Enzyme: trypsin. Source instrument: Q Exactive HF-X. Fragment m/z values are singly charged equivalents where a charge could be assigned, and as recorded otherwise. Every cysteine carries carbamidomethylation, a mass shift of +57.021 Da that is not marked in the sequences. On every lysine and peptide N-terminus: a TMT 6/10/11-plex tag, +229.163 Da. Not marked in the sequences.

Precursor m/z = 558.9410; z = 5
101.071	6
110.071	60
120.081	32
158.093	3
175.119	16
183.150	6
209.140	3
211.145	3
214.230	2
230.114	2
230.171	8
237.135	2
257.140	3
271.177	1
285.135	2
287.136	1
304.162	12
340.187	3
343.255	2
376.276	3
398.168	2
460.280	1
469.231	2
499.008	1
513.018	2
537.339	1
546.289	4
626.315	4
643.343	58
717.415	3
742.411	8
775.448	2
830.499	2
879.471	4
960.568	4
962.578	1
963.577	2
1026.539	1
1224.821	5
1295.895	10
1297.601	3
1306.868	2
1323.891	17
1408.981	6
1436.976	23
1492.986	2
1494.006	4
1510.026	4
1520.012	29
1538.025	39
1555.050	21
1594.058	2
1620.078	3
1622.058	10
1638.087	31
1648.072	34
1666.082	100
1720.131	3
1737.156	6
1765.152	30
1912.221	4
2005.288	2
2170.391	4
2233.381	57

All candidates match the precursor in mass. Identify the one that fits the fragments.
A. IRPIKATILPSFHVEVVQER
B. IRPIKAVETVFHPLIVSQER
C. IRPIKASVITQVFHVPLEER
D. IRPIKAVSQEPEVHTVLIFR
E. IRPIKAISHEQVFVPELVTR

C, peptide IRPIKASVITQVFHVPLEER. b and y ions that find a matching peak: 3 for A, 3 for B, 15 for C, 3 for D and 3 for E.

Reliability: 0.99
Ions assigned:
ion	m/z
y1	175.119
y2	304.162
y4	546.289
y5	643.343
y6	742.411
y7	879.471
y8	1026.539
b1	343.255
b7	1224.821
b8	1323.891
b9	1436.976
b10	1538.025
b11	1666.082
b12	1765.152
b13	1912.221
y1-NH3	158.093
y2-NH3	287.136
y5-NH3	626.315
b8-NH3	1306.868
b10-H2O	1520.012
b11-H2O	1648.072
a8	1295.895
a9	1408.981
a10	1510.026
a11	1638.087
a12	1737.156
PI-CO internal	183.150
HV-CO internal	209.140
PI internal	211.145
TQ internal	230.114
HV internal	237.135
FH-CO internal	257.140
FH internal	285.135
PLE internal	340.187
PLEE internal	469.231
imm(Q)	101.071
imm(H)	110.071
imm(F)	120.081
intact tag	230.171